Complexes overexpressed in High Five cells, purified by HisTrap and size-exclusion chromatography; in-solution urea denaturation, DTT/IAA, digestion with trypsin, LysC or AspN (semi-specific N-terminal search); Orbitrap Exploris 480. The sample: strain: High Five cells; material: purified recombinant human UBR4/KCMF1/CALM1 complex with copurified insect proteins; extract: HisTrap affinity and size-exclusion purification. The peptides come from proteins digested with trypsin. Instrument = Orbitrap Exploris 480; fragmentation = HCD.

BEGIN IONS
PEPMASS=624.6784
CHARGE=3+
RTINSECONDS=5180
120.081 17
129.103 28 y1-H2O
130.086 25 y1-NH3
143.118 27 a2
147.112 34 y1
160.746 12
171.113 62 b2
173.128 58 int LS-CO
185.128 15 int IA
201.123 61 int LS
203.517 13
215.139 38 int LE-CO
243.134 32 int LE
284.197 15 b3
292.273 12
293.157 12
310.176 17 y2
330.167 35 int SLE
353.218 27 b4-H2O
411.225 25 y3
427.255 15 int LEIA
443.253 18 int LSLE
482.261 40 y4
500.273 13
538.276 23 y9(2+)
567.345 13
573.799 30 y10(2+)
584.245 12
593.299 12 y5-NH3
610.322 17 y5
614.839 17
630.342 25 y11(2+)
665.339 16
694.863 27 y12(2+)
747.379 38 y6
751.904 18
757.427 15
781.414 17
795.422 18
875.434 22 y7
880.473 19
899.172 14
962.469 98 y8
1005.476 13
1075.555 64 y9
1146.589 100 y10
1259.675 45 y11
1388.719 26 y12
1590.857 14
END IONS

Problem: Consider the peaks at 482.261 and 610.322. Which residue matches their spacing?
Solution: The difference is 128.061, which corresponds to glutamine (Q), residue mass 128.059.

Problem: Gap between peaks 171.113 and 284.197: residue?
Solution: Gap: 113.084 | Match: leucine or isoleucine (L/I) | Residue mass: 113.084

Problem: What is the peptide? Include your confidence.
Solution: IGLSLEIALSQHQATYK
Probability: 99%
Next best: none found

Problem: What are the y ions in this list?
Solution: y1, y2, y3, y4, y5, y6, y7, y8, y9, y10, y11 and y12.

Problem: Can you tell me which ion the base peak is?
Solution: m/z 1146.589 is assigned as y10, that is, the last 10 residues (ALSQHQATYK), charge 1+.